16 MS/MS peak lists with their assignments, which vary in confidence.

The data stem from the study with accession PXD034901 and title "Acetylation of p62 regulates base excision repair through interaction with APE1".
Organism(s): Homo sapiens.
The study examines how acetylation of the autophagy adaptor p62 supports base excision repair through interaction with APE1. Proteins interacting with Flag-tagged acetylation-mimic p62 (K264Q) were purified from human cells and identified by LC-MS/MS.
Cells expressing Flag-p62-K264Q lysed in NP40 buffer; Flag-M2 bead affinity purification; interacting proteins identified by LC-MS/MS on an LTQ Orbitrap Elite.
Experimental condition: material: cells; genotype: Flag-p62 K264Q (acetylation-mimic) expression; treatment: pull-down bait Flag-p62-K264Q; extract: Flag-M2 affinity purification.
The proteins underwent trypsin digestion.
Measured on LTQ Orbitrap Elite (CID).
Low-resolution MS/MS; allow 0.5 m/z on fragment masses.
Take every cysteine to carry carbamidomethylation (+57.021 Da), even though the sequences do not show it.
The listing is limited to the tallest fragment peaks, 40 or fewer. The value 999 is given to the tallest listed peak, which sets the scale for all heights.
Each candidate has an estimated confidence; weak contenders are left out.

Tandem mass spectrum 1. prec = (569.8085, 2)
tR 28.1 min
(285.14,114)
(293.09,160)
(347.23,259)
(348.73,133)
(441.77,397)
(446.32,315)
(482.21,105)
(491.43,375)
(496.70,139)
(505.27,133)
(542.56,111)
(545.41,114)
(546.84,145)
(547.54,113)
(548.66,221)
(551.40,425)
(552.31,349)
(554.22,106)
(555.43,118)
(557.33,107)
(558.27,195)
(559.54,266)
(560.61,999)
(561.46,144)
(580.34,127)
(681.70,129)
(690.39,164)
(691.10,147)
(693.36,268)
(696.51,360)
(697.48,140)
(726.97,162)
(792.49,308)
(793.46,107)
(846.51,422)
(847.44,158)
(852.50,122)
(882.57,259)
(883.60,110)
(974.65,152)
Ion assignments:
- y3 +SIK, 347.23
- y4 +V, 446.32
- y5 +L, 559.54
- y6 +H, 696.51
- y6++, 348.73
- y8 +GE, 882.57
- y8++, 441.77
- y9++ +V, 491.43
- b5, 580.34
- b6 +L, 693.36
- b7 +V, 792.49
- b9-H2O, 974.65
- prec-H2O++, 560.61
- y6 M+1, 697.48
- b7 M+1, 793.46
- y8 M+1, 883.60
Proposed peptide: [+27.9949]-EVGEHLVSIK
Confidence: favoured
Observed mass: 1137.602 Da

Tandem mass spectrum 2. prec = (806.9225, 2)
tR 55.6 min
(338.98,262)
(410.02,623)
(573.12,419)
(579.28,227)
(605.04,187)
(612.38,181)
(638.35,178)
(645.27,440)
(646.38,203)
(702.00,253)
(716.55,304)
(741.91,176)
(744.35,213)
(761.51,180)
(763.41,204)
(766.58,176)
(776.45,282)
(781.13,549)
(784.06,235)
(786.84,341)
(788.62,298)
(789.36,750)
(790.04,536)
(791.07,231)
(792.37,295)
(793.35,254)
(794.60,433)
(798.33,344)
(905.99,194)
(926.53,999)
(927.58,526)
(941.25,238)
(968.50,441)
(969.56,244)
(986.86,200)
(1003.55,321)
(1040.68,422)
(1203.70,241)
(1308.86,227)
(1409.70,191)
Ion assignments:
- y7, 645.27
- y8 +A, 716.55
- y10 +PL, 926.53
- y11 +N, 1040.68
- y12 +Y, 1203.70
- b2 +[+27.9949]-FY, 338.98
- b3 +A, 410.02
- b4 +Y, 573.12
- b6 +NP, 784.06
- b8 +LA, 968.50
- b13, 1409.70
- prec-H2O++, 798.33
- y7 M+1, 646.38
- y10 M+1, 927.58
- b8 M+1, 969.56
Proposed peptide: [+27.9949]-FYAYNPLAGGLLTGK
Confidence: probable
Modified residues: formylation on the N-terminus
Chemical formula: C77H113N17O21
Cleavages seen: 8 of 14
Observed mass: 1611.830 Da

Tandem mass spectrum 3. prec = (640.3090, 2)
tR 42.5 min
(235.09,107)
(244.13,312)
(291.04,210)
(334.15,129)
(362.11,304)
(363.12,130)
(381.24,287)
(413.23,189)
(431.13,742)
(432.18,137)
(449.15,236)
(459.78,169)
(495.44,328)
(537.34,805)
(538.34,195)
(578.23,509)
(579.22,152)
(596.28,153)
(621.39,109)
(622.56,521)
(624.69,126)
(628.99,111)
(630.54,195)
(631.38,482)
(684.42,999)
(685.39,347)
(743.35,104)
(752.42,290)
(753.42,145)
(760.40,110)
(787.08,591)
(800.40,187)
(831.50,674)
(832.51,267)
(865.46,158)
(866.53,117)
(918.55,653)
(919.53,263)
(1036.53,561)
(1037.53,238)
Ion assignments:
- y2 +PK, 244.13
- y3 +H, 381.24
- y5 +GV, 537.34
- y6 +F, 684.42
- y7 +F, 831.50
- y8 +S, 918.55
- y8++, 459.78
- y9++ +A, 495.44
- b2 +[+27.9949]-FD, 291.04
- b3 +A, 362.11
- b4 +S, 449.15
- b5 +F, 596.28
- b6 +F, 743.35
- b7 +G, 800.40
- b9 +VH, 1036.53
- b4-H2O, 431.13
- b5-H2O, 578.23
- a3, 334.15
- prec-H2O++, 631.38
- b4-H2O M+1, 432.18
- y5 M+1, 538.34
- b5-H2O M+1, 579.22
- y6 M+1, 685.39
- y7 M+1, 832.51
- y8 M+1, 919.53
- b9 M+1, 1037.53
Proposed peptide: [+27.9949]-FDASFFGVHPK
Confidence: probable
Modified residues: formylation on the N-terminus
Chemical formula: C62H82N14O16
Cleavages seen: 8 of 10
Species: Homo sapiens
Observed mass: 1278.603 Da

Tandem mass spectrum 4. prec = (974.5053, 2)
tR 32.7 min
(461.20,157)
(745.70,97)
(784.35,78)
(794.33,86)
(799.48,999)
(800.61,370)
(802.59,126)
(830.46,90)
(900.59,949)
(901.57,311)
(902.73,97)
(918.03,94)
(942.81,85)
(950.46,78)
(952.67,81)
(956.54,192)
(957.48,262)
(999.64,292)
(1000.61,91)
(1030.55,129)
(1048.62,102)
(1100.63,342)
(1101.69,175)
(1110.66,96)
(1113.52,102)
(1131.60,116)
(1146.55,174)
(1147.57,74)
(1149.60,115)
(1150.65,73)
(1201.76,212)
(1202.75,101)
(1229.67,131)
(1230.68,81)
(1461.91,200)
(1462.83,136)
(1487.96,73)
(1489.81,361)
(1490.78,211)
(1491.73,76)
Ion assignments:
- y4, 461.20
- y7 +PQI, 799.48
- y8 +T, 900.59
- y9 +V, 999.64
- y10 +T, 1100.63
- y11 +T[+27.9949], 1229.67
- y13 +PY, 1489.81
- y13++, 745.70
- y14++ +N, 802.59
- y17++ +SGS, 918.03
- b10, 1048.62
- b11 +T, 1149.60
- b8-H2O, 830.46
- b10-H2O, 1030.55
- b11-H2O, 1131.60
- y7 M+1, 800.61
- y8 M+1, 901.57
- y9 M+1, 1000.61
- y10 M+1, 1101.69
- b11 M+1, 1150.65
- y11 M+1, 1230.68
- y13 M+1, 1490.78
Proposed peptide: LSGSNPYT[+27.9949]TVTPQIINSK
Confidence: favoured
Observed mass: 1946.996 Da

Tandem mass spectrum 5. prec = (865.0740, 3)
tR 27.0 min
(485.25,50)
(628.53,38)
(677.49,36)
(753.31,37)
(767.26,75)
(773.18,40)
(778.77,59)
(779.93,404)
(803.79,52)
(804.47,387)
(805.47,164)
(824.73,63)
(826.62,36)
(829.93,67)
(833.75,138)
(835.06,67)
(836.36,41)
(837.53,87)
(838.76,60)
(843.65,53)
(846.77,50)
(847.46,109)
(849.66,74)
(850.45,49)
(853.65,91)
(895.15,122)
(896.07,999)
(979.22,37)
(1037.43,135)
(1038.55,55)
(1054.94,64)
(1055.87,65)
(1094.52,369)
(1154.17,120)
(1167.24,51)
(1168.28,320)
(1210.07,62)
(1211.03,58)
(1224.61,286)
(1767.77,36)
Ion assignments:
- y7, 804.47
- y15++, 778.77
- y16++ +E, 843.65
- y21++, 1054.94
- b5, 485.25
- b9, 837.53
- b11 +AE, 1037.43
- b19++, 895.15
- b17-H2O++, 753.31
- y7 M+1, 805.47
- b11 M+1, 1038.55
Proposed peptide: AGEARPGPTAESASGPSEDPSVNFLK and a sodium ion in place of a proton (+21.982 Da), position not fixed by the fragments
Confidence: uncertain
Observed mass: 2592.200 Da

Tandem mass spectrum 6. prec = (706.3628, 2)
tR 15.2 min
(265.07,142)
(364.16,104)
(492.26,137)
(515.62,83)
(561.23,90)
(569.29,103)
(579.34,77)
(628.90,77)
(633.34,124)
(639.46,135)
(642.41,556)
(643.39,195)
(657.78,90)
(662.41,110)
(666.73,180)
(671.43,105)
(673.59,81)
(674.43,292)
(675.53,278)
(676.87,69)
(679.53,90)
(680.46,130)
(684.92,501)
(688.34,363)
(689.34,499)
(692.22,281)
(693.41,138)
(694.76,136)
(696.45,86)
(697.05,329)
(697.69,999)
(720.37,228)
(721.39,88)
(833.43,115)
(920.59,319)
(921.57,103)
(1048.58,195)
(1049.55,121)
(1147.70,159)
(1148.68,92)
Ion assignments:
- y5, 633.34
- y6 +S, 720.37
- y7 +I, 833.43
- y8 +S, 920.59
- y9 +Q, 1048.58
- y10 +V, 1147.70
- b2 +[+27.9949]-HV, 265.07
- b3 +V, 364.16
- b4 +Q, 492.26
- b5 +S, 579.34
- b5-H2O, 561.23
- b6-H2O, 674.43
- prec-H2O++, 697.69
- y6 M+1, 721.39
- y8 M+1, 921.57
- y9 M+1, 1049.55
- y10 M+1, 1148.68
Proposed peptide: [+27.9949]-HVVQSISTQQEK
Confidence: favoured
Observed mass: 1410.711 Da

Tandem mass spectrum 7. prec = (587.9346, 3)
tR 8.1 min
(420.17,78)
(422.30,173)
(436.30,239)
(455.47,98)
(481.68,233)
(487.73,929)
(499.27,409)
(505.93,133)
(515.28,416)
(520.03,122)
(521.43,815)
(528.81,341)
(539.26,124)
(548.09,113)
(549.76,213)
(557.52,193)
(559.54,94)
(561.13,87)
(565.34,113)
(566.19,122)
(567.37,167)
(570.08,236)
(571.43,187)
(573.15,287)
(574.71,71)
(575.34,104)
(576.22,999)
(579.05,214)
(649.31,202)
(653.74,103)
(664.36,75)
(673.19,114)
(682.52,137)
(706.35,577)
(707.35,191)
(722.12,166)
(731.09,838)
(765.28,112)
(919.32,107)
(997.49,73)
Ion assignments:
- y4, 420.17
- y7 +GAT, 649.31
- y8 +G, 706.35
- y9++ +H, 422.30
- y11 +PG, 997.49
- y11++, 499.27
- y12++ +T, 549.76
- y14++ +HA, 653.74
- y15++ +G, 682.52
- y15+++, 455.47
- y16++ +P, 731.09
- y16+++, 487.73
- b7, 664.36
- b8 +T, 765.28
- b10 +PG, 919.32
- b11++ +H, 528.81
- b12++ +G, 557.52
- y5 or y17+++, 521.43
- y6-NH3 or b6-H2O, 575.34
- y8 M+1, 707.35
Proposed peptide: [+27.9949]-GDTPGHATPGHGGATSSAR
Confidence: favoured
Not ruled out: GDT[+27.9949]PGHATPGHGGATSSAR, outside chance
The peaks do not settle the modification site.
Species: Homo sapiens
Observed mass: 1760.782 Da

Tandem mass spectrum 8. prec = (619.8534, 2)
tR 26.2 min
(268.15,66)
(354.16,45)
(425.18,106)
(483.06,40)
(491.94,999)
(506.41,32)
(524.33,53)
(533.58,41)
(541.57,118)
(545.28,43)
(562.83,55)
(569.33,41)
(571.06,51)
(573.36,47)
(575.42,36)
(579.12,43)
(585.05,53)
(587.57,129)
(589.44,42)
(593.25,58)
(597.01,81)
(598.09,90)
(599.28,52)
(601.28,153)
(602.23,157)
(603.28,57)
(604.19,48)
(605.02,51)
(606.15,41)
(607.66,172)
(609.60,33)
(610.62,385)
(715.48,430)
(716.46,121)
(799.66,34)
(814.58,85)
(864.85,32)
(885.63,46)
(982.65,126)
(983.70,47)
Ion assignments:
- y6, 715.48
- y7 +V, 814.58
- y8 +A, 885.63
- y9 +P, 982.65
- y9++, 491.94
- y10++ +V, 541.57
- b3 +[+27.9949]-EVP, 354.16
- b4 +A, 425.18
- b5 +V, 524.33
- b5-H2O, 506.41
- prec-H2O++, 610.62
- y6 M+1, 716.46
- y9 M+1, 983.70
Proposed peptide: [+27.9949]-EVPAVPETLKK
Confidence: probable
Modified residues: formylation on the N-terminus
Chemical formula: C56H95N13O18
Cleavages seen: 5 of 10
Species: Homo sapiens
Observed mass: 1237.692 Da

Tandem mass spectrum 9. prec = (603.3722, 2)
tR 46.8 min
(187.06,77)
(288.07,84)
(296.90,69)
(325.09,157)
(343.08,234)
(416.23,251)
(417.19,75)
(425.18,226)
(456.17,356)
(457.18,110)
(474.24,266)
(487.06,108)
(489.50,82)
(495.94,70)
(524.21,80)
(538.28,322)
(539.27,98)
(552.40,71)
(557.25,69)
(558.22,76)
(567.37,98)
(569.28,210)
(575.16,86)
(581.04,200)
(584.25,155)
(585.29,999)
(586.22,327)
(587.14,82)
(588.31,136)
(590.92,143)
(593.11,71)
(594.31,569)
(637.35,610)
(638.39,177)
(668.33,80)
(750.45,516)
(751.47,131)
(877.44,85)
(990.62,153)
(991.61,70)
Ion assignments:
- y2 +LR, 288.07
- y3 +H, 425.18
- y4 +L, 538.28
- y5 +V, 637.35
- y6 +I, 750.45
- y8++ +NL, 489.50
- b3 +[+27.9949]-ISN, 343.08
- b4 +L, 456.17
- b5 +I, 569.28
- b6 +V, 668.33
- b3-H2O, 325.09
- prec-H2O++, 594.31
- b4 M+1, 457.18
- y4 M+1, 539.27
- y5 M+1, 638.39
- y6 M+1, 751.47
Proposed peptide: [+27.9949]-ISNLIVLHLR
Confidence: favoured
Not ruled out: IS[+27.9949]NLIVLHLR, outside chance
The peaks do not settle the modification site.
Species: Homo sapiens
Observed mass: 1204.730 Da

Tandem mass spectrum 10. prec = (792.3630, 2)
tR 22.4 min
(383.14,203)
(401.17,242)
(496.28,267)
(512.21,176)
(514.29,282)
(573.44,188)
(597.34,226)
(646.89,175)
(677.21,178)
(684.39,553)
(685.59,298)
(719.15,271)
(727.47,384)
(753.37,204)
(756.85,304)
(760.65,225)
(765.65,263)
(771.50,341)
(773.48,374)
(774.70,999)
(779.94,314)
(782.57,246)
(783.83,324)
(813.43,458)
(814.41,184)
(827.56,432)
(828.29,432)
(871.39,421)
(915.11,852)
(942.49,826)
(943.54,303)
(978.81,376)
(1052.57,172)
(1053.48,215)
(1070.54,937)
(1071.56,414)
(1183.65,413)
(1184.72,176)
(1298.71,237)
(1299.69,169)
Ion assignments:
- y5, 597.34
- y6 +S, 684.39
- y7 +E, 813.43
- y8 +E, 942.49
- y9 +Q, 1070.54
- y10 +I, 1183.65
- y11 +D, 1298.71
- b3 +[+27.9949]-EKD, 401.17
- b4 +I, 514.29
- b6 +QE, 771.50
- y9-H2O, 1052.57
- y9-NH3, 1053.48
- b3-H2O, 383.14
- b6-H2O, 753.37
- y4 or b4-H2O, 496.28
- y7 M+1, 814.41
- y8 M+1, 943.54
- y9 M+1, 1071.56
- y10 M+1, 1184.72
- y11 M+1, 1299.69
Proposed peptide: [+27.9949]-EKDIQEESTFSSR
Confidence: probable
Modified residues: formylation on the N-terminus
Chemical formula: C65H102N18O28
Cleavages seen: 7 of 12
Species: Homo sapiens
Observed mass: 1582.711 Da

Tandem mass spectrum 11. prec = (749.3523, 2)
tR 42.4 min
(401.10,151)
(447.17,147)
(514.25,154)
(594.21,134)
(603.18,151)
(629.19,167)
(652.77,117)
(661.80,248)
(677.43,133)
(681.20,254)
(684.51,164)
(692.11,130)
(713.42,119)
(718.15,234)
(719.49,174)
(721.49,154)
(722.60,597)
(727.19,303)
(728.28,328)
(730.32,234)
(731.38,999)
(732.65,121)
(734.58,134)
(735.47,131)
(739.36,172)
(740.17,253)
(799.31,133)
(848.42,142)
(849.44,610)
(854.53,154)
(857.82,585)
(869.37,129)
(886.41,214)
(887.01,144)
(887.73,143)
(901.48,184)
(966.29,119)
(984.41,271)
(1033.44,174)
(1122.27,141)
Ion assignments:
- y4, 447.17
- y5 +F, 594.21
- y6 +S, 681.20
- y8 +ST, 869.37
- y9 +D, 984.41
- y12++ +PQL, 661.80
- b3 +[+27.9949]-FPQ, 401.10
- b4 +L, 514.25
- b5 +D, 629.19
- b7-H2O, 799.31
- b8-H2O, 886.41
- b9-H2O, 1033.44
- prec-H2O++, 740.17
Proposed peptide: [+27.9949]-FPQLDSTSFANSR
Confidence: probable
Modified residues: formylation on the N-terminus
Chemical formula: C65H96N18O23
Cleavages seen: 7 of 12
Species: Homo sapiens
Observed mass: 1496.690 Da

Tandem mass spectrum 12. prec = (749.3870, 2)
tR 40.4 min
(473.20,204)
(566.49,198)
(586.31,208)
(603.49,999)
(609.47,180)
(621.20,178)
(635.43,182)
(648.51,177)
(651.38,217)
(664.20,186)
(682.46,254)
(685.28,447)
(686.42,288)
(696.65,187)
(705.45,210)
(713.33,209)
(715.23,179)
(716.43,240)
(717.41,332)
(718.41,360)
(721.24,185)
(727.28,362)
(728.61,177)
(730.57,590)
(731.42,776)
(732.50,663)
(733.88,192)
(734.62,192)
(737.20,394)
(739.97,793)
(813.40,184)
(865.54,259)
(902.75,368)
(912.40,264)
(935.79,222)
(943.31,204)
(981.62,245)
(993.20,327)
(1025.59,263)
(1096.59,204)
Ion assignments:
- y5, 473.20
- y6 +L, 586.31
- y7 +V, 685.28
- y10 +PQA, 981.62
- y11 +D, 1096.59
- y13++ +AQ, 648.51
- b8, 813.40
- b9 +V, 912.40
- b10 +L, 1025.59
- prec-H2O++, 739.97
Proposed peptide: [+27.9949]-SSAQDPQAVLGALGR
Confidence: outside chance
Not ruled out: SS[+27.9949]AQDPQAVLGALGR, outside chance; S[+27.9949]SAQDPQAVLGALGR, outside chance
The peaks do not settle the modification site.
Observed mass: 1496.759 Da

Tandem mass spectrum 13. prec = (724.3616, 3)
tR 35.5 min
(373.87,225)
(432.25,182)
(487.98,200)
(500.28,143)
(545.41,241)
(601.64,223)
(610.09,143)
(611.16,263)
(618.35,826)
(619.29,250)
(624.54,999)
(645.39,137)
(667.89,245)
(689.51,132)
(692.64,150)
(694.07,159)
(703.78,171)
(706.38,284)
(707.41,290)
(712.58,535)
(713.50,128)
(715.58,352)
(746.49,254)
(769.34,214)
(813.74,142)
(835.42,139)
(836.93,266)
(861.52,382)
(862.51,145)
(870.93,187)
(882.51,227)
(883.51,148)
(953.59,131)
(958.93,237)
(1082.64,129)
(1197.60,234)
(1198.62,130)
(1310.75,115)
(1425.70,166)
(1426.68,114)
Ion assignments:
- y4, 432.25
- y6 +GE, 618.35
- y7 +K, 746.49
- y7++, 373.87
- y8 +D, 861.52
- y10++ +DI, 545.41
- y11++ +E, 610.09
- y12++ +A, 645.39
- y18++, 958.93
- b4, 500.28
- b6 +PD, 712.58
- b7 +G, 769.34
- b8 +L, 882.51
- b9 +A, 953.59
- b10 +E, 1082.64
- b11 +D, 1197.60
- b12 +I, 1310.75
- b13 +D, 1425.70
- y6 M+1, 619.29
- y8 M+1, 862.51
- b8 M+1, 883.51
- b11 M+1, 1198.62
- b13 M+1, 1426.68
Proposed peptide: [+27.9949]-ARPFPDGLAEDIDKGEVSAR
Confidence: probable
Modified residues: formylation on the N-terminus
Chemical formula: C93H147N27O33
Cleavages seen: 12 of 19
Species: Homo sapiens
Observed mass: 2170.063 Da

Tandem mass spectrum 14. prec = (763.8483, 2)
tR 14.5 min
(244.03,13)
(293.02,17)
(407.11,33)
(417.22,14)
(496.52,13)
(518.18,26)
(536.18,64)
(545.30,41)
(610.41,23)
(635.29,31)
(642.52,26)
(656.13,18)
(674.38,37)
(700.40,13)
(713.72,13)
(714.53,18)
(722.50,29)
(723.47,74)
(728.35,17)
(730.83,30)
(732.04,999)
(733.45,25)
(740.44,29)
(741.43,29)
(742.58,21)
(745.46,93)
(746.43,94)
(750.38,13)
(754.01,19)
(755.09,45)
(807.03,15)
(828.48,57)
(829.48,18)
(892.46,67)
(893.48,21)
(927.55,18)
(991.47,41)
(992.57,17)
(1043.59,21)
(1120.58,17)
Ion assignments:
- y3 +NRK, 417.22
- y4 +Q, 545.30
- y5 +E, 674.38
- y6 +A, 745.46
- y7 +M[+15.9949], 892.46
- y8 +V, 991.47
- y10++ +YE, 642.52
- b3 +[+27.9949]-SQY, 407.11
- b4 +E, 536.18
- b5 +V, 635.29
- b4-H2O, 518.18
- y7 M+1, 893.48
- y8 M+1, 992.57
Proposed peptide: [+27.9949]-SQYEVM[+15.9949]AEQNRK
Confidence: probable
Not ruled out: S[+27.9949]QYEVM[+15.9949]AEQNRK, outside chance
The peaks do not settle the modification site.
Modified residues: formylation on the N-terminus and oxidation on M6
Chemical formula: C62H99N19O24S
Cleavages seen: 8 of 11
Species: Homo sapiens
Observed mass: 1525.682 Da

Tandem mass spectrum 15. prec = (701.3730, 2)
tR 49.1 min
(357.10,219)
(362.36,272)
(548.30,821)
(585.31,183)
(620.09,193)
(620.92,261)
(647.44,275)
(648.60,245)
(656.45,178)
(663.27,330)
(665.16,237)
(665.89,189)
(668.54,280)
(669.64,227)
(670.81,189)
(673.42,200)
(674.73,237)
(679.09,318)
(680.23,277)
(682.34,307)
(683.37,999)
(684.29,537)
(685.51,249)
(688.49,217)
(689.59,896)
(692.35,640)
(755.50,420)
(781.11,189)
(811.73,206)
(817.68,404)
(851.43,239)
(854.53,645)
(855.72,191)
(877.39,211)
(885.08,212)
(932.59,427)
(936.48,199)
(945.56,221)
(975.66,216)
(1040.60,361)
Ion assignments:
- y4, 362.36
- y5 +W, 548.30
- y6 +V, 647.44
- y8 +GL, 817.68
- y9 +D, 932.59
- b5, 585.31
- b7 +GL, 755.50
- b8 +V, 854.53
- b9 +W, 1040.60
- prec-H2O++, 692.35
- b8 M+1, 855.72
Proposed peptide: [+27.9949]-SIQLDGLVWGASK
Confidence: favoured
Not ruled out: S[+27.9949]IQLDGLVWGASK, outside chance
The peaks do not settle the modification site.
Species: Homo sapiens
Observed mass: 1400.731 Da

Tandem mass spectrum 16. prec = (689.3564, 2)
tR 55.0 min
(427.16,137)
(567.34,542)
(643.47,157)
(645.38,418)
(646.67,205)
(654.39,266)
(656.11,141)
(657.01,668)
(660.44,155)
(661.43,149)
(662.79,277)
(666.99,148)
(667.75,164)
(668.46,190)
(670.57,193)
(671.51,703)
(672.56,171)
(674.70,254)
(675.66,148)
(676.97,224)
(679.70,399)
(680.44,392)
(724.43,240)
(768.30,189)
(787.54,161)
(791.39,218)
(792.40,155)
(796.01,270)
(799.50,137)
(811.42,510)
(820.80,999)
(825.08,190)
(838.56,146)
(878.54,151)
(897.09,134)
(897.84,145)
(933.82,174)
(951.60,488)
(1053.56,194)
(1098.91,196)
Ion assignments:
- y3 +FNF, 427.16
- y6 +PSI, 724.43
- y7 +S, 811.42
- y9 +LE, 1053.56
- b6, 567.34
- b7 +S, 654.39
- b9 +PS, 838.56
- b10 +I, 951.60
- prec-H2O++, 680.44
Proposed peptide: GPGLLESPSIFNF
Confidence: secure
Modified residues: none
Chemical formula: C65H96N14O19
Cleavages seen: 5 of 12
Species: Homo sapiens
Observed mass: 1376.698 Da
Peptide ends: one end was not made by the enzyme